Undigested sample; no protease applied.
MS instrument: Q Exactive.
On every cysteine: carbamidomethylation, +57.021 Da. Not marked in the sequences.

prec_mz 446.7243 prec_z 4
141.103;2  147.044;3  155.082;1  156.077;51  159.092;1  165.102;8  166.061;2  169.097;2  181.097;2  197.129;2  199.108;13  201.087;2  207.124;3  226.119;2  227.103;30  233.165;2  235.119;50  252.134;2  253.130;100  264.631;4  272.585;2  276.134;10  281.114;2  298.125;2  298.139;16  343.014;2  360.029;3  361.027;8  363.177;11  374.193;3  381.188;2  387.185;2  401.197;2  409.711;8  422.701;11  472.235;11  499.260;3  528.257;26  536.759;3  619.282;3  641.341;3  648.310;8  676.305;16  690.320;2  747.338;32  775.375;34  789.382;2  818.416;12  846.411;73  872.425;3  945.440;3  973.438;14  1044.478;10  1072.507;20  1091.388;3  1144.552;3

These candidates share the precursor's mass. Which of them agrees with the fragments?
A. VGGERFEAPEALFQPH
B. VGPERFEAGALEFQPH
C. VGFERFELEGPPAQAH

Answer: A
Ion matches (b and y): 12 for A, 6 for B and 1 for C.

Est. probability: 99%
Assignments: y1 = 156.08, y2 = 253.13, y3 = 381.19, y4 = 528.26, y4^2 = 264.63, y5 = 641.34, b5 = 499.26, b7 = 775.38, b8 = 846.41, b9^2 = 472.24, b10 = 1072.51, b10^2 = 536.76, y2-H2O = 235.12, y3-H2O = 363.18, a8 = 818.42, int AP-CO = 141.10, int AP = 169.10, int PE-CO = 199.11, int EA = 201.09, int QP = 226.12, int PE = 227.10, int FQ = 276.13, int EAP = 298.14